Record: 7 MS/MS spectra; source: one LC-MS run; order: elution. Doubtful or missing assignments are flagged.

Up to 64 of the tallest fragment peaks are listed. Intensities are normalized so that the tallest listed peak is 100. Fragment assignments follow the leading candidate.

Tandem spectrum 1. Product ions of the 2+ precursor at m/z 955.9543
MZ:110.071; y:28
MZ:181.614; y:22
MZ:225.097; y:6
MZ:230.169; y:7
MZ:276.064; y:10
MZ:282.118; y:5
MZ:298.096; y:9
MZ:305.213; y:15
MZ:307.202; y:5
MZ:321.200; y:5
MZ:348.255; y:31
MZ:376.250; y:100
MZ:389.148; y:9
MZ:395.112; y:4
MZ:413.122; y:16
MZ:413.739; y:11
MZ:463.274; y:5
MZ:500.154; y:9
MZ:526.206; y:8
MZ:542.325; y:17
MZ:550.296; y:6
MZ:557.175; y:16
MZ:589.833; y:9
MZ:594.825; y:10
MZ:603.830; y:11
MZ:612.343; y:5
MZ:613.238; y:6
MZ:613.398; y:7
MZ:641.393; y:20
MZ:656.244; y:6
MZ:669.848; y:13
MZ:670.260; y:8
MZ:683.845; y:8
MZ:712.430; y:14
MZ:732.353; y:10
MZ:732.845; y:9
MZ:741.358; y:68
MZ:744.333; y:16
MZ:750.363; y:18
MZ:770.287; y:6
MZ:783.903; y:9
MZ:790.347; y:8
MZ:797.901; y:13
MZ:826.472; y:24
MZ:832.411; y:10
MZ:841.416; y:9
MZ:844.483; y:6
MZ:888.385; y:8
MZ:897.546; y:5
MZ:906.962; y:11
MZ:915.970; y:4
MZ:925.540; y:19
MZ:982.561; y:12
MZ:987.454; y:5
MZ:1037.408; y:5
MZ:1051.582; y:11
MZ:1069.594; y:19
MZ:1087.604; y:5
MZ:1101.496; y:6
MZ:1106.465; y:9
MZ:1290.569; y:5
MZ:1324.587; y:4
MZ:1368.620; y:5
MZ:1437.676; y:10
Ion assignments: 744.333 -> y6; 888.385 -> y8; 987.454 -> y9; 1101.496 -> y10; 376.250 -> b1; 790.347 -> b12^2; 1437.676 -> y14-98; 542.325 -> b3-98; 641.393 -> b4-98; 712.430 -> b5-98; 826.472 -> b6-98; 925.540 -> b7-98; 982.561 -> b8-98; 1069.594 -> b9-98; 603.830 -> b10-98^2; 683.845 -> b11-98^2; 741.358 -> b12-98^2; 797.901 -> b13-98^2; 841.416 -> b14-98^2; 348.255 -> a1; 906.962 -> precursor-98^2; 225.097 -> internal SH; 276.064 -> internal C[+57.0215]D; 282.118 -> internal GSH; 298.096 -> internal HC[+57.0215]; 389.148 -> internal C[+57.0215]DL; 413.122 -> internal HC[+57.0215]D; 500.154 -> internal SHC[+57.0215]D; 526.206 -> internal HC[+57.0215]DL; 110.071 -> imm(H); 305.213 -> cleaved tag
ID: [+304.2071]-APS[+79.9663]VANVGSHC[+57.0215]DLSL (99%)

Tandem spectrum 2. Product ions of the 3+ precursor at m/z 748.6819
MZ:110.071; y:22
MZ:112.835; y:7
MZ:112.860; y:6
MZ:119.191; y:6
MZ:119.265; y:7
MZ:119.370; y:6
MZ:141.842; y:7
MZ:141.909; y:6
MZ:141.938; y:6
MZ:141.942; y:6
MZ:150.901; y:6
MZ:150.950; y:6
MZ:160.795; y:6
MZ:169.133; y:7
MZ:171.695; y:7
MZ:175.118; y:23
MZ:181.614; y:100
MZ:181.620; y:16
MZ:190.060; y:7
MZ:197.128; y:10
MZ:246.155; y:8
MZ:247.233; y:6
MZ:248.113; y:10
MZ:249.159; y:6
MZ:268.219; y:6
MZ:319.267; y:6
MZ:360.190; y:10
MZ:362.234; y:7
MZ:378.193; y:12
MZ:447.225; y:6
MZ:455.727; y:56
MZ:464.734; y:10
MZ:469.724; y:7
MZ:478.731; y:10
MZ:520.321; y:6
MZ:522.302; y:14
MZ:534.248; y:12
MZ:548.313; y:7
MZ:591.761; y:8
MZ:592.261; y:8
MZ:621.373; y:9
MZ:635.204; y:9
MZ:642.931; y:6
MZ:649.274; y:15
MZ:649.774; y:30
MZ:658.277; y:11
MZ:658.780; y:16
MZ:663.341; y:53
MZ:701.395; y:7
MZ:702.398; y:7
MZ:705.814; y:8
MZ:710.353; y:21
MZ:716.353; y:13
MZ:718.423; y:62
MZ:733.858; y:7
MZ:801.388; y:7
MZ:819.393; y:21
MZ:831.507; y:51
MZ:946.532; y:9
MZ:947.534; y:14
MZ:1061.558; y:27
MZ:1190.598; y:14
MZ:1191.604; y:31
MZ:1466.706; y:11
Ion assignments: 175.118 -> y1; 246.155 -> y2; 522.302 -> y4; 621.373 -> y5; 718.423 -> y6; 831.507 -> y7; 946.532 -> y8; 1061.558 -> y9; 1190.598 -> y10; 362.234 -> b1; 548.313 -> b2; 663.341 -> b3; 701.395 -> y6-17; 819.393 -> b5-98; 478.731 -> b6-98^2; 658.277 -> b9-98^2; 520.321 -> a2; 360.190 -> internal PVY; 110.071 -> imm(H); 658.780 -> b9-98^2 isotope
ID: [+304.2071]-GWDSS[+79.9663]HEDDLPVYLAR (70%); else [+304.2071]-GWDS[+79.9663]SHEDDLPVYLAR (30%)

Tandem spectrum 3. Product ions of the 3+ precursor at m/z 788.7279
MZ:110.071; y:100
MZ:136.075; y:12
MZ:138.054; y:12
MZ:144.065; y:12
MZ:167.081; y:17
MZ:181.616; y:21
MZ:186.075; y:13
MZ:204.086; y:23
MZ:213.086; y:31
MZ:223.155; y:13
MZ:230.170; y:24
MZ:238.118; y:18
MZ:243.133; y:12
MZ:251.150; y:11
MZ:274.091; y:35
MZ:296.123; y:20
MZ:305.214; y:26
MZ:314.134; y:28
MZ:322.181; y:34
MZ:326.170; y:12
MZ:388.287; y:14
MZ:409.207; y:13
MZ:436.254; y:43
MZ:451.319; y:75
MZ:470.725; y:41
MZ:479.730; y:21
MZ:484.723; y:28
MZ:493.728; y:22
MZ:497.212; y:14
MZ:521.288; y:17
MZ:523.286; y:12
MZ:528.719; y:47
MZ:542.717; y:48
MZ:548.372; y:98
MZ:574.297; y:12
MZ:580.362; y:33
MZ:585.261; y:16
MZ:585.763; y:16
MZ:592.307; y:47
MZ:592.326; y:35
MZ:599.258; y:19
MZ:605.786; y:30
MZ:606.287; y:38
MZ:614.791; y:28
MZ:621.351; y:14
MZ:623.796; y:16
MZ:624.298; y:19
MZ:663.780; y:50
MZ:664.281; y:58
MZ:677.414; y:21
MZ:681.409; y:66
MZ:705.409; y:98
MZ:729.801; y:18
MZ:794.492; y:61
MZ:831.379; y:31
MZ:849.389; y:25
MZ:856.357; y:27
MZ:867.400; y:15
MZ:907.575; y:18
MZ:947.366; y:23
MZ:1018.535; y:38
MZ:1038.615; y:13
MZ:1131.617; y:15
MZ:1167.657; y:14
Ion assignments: 451.319 -> y1; 580.362 -> y2; 681.409 -> y3; 794.492 -> y4; 907.575 -> y5; 1038.615 -> y6; 1167.657 -> y7; 436.254 -> b1; 523.286 -> b2; 947.366 -> b5; 542.717 -> b6^2; 599.258 -> b7^2; 663.780 -> b8^2; 592.307 -> b3-98; 849.389 -> b5-98; 493.728 -> b6-98^2; 614.791 -> b8-98^2; 110.071 -> imm(H); 305.214 -> cleaved tag; 664.281 -> b8^2 isotope
ID: [+304.2071]-MSS[+79.9663]PC[+57.0215]HIEMILTEK[+304.2071] (99%)

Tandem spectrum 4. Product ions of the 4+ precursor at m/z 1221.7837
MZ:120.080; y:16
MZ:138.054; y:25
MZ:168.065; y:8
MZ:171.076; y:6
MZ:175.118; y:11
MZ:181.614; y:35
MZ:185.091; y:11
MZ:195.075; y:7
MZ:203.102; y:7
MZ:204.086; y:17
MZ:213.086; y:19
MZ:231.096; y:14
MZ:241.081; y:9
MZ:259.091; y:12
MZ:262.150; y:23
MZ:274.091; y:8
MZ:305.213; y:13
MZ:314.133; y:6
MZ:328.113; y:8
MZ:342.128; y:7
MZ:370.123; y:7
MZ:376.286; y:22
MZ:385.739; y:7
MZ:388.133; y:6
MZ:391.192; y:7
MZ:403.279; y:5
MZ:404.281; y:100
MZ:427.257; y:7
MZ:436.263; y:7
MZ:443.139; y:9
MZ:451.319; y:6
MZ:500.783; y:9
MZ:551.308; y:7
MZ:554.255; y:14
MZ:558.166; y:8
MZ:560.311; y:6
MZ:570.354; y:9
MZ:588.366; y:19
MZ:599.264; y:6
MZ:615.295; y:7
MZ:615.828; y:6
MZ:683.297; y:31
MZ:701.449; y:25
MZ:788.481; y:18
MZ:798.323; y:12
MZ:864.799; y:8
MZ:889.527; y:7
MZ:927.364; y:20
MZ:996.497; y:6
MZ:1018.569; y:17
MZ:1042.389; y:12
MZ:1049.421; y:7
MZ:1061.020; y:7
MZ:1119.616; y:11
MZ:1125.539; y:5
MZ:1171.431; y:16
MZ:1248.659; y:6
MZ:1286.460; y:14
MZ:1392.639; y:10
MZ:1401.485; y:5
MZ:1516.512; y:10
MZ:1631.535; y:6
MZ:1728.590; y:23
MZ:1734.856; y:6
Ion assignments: 175.118 -> y1; 262.150 -> y2; 391.192 -> y3; 554.255 -> y4; 683.297 -> y5; 798.323 -> y6; 927.364 -> y7; 1042.389 -> y8; 1171.431 -> y9; 1286.460 -> y10; 1401.485 -> y11; 1516.512 -> y12; 1631.535 -> y13; 1728.590 -> y14; 864.799 -> y14^2; 996.497 -> b15^2; 1061.020 -> b16^2; 1125.539 -> b17^2; 328.113 -> internal PDD; 370.123 -> internal EEE-18; 388.133 -> internal EEE; 443.139 -> internal PDDD; 558.166 -> internal PDDDD; 615.295 -> internal PSISTE; 120.080 -> imm(F); 305.213 -> cleaved tag
ID: VPSISTETEEEEVK[+304.2071]EEETETSDLFLPDDDDEDEDEYESR (90%)

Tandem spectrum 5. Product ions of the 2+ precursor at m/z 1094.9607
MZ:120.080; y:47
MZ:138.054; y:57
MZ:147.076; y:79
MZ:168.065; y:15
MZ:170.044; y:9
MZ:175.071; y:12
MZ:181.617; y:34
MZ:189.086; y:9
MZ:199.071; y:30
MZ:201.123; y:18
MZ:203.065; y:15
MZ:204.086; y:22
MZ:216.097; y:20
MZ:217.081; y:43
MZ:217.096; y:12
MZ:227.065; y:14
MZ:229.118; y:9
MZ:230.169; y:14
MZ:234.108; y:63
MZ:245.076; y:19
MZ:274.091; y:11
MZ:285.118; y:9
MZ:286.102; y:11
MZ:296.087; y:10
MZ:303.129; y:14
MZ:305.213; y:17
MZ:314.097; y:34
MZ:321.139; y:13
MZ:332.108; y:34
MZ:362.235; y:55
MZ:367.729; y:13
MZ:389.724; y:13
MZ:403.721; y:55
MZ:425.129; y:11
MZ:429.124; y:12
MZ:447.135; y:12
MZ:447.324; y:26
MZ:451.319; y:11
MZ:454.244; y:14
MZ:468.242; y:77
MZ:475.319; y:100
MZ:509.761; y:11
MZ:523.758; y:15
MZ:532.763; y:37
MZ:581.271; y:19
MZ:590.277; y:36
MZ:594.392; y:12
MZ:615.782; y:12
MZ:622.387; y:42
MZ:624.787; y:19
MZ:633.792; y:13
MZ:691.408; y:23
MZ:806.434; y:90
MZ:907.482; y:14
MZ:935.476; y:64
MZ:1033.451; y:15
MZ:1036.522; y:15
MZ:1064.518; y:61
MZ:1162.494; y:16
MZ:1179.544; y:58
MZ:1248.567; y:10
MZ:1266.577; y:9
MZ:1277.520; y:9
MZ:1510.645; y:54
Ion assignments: 147.076 -> y1; 234.108 -> y2; 321.139 -> y3; 362.235 -> b1; 475.319 -> b2; 622.387 -> b3; 1033.451 -> b6; 1162.494 -> b7; 1277.520 -> b8; 216.097 -> y2-18; 217.081 -> y2-17; 303.129 -> y3-18; 691.408 -> b4-98; 806.434 -> b5-98; 935.476 -> b6-98; 1064.518 -> b7-98; 1179.544 -> b8-98; 1266.577 -> b9-98; 1510.645 -> b11-98; 447.324 -> a2; 594.392 -> a3; 175.071 -> internal SS; 201.123 -> internal DL-28; 203.065 -> internal DS; 227.065 -> internal DE-18; 229.118 -> internal DL; 245.076 -> internal DE; 314.097 -> internal EDS-18; 332.108 -> internal EDS; 447.135 -> internal DSED; 120.080 -> imm(F); 305.213 -> cleaved tag
ID: [+304.2071]-GLFS[+79.9663]DEEDSEDLFSSQ (99%)

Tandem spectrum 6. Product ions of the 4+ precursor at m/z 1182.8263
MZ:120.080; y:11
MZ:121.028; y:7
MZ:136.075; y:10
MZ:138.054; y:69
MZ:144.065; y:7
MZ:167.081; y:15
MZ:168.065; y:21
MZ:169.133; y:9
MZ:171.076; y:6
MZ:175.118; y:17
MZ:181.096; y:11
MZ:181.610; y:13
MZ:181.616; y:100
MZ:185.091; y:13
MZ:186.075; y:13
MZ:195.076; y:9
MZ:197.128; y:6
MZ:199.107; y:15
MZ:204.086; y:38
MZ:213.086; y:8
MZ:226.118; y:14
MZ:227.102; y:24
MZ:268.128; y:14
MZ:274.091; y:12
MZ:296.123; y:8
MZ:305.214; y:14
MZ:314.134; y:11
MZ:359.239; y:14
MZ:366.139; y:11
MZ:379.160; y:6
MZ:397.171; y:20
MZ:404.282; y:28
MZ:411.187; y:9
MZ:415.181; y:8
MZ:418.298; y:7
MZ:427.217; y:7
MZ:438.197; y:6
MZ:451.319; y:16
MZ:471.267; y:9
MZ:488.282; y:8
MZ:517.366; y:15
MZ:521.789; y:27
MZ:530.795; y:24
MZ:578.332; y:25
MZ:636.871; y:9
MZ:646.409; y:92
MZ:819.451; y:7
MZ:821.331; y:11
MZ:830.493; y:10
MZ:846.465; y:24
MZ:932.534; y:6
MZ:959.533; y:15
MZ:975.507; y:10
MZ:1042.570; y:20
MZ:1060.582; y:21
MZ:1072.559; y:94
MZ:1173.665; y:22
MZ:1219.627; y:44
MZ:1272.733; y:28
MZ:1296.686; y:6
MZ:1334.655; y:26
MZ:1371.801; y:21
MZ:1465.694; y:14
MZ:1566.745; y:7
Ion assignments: 175.118 -> y1; 359.239 -> y3; 488.282 -> y4; 846.465 -> y8; 975.507 -> y9; 1072.559 -> y10; 1219.627 -> y11; 1334.655 -> y12; 404.282 -> b1; 517.366 -> b2; 646.409 -> b3; 830.493 -> b5; 959.533 -> b6; 1060.582 -> b7; 1173.665 -> b8; 1272.733 -> b9; 1371.801 -> b10; 1042.570 -> b7-18; 167.081 -> internal PS-18; 181.096 -> internal PT-18; 185.091 -> internal PS; 199.107 -> internal PT; 227.102 -> internal EP; 296.123 -> internal EPS-18; 314.134 -> internal EPS; 411.187 -> internal PEPS; 415.181 -> internal PSET; 427.217 -> internal LEPS; 120.080 -> imm(F); 136.075 -> imm(Y); 305.214 -> cleaved tag
ID: [+304.2071]-VLEPSETLVVSSET[+79.9663]PTEVYPEPSTSTTM[+15.9949]DFPESSAIEALR as its M+2 isotope (25%); else [+304.2071]-VLEPSETLVVSSETPTEVYPEPS[+79.9663]TSTTM[+15.9949]DFPESSAIEALR as its M+2 isotope (10%); else [+304.2071]-VLEPSETLVVSSETPTEVYPEPSTS[+79.9663]TTM[+15.9949]DFPESSAIEALR as its M+2 isotope (10%); else [+304.2071]-VLEPSETLVVSS[+79.9663]ETPTEVYPEPSTSTTM[+15.9949]DFPESSAIEALR as its M+2 isotope (10%)

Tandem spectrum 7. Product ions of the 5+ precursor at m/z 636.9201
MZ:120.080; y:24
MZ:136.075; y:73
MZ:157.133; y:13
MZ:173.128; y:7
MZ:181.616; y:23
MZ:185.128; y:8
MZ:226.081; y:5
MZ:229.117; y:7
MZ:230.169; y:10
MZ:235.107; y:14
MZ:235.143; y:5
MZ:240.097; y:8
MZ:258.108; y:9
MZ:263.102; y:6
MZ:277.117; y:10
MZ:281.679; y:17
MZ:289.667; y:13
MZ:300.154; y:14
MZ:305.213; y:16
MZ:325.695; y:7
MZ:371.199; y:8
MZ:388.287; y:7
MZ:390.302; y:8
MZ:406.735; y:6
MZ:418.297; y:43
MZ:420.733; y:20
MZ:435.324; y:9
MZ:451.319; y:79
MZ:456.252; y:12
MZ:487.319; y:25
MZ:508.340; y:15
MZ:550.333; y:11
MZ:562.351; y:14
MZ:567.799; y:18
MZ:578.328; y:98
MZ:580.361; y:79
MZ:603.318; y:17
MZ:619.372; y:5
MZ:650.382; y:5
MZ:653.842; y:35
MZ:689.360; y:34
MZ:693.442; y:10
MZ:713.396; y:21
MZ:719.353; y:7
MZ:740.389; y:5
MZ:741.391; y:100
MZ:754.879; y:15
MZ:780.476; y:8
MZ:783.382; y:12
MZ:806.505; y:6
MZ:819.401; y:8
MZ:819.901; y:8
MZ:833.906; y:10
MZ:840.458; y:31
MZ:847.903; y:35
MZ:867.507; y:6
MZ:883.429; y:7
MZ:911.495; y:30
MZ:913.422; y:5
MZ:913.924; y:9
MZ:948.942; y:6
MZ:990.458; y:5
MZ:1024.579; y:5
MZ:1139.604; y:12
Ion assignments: no assignments
ID: none found

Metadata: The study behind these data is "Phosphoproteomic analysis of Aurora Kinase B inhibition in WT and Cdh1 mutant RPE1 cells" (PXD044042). Derived from Homo sapiens. Sample details: strain: RPE1; material: cells; tmt mix: wild type and Cdh1 mutant, barasertib and untreated. Proteins were cut into peptides with trypsin. The measurements used Orbitrap Eclipse as the mass spectrometer and HCD for fragmentation.